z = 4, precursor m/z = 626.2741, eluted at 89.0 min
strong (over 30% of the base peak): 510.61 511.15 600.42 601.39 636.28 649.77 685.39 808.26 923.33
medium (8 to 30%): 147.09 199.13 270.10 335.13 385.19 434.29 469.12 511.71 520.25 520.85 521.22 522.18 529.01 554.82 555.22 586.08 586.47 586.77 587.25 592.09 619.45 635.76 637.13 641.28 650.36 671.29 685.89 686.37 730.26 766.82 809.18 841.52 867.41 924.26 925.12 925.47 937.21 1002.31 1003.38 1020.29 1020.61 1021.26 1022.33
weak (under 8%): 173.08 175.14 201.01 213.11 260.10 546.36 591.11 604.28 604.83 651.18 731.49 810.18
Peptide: ERFPSLHGDC[+57.0215]VALPN[+0.9840]GDDGEC[+57.0215]R - very likely, 90%
Modifications: carbamidomethylation on C10, deamidation on N15 and carbamidomethylation on C21
Chemical formula: C102H156N32O38S2
Theoretical neutral mass: 2501.0700 Da
Precursor error: -1.1 ppm
Neutral mass: 2501.067 Da
Order not shown by the fragments: E1-L6, G8-D9, G16-D17, G19-E20
Fragment assignments:
175.14 → y1
335.13 → y2
434.29 → b7(2+)
510.61 → y9(2+)
520.25 → b9(2+)
521.22 → y4
600.42 → b10(2+)
636.28 → y5
637.13 → y5 isotope
649.77 → b11(2+)
685.39 → b12(2+)
730.26 → b6
808.26 → y7
867.41 → b7
923.33 → y8
1002.31 → y9-18
1020.29 → y9

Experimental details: Species: Mus musculus. The protease here was trypsin. The fragment scans are low resolution (about ±0.5 m/z).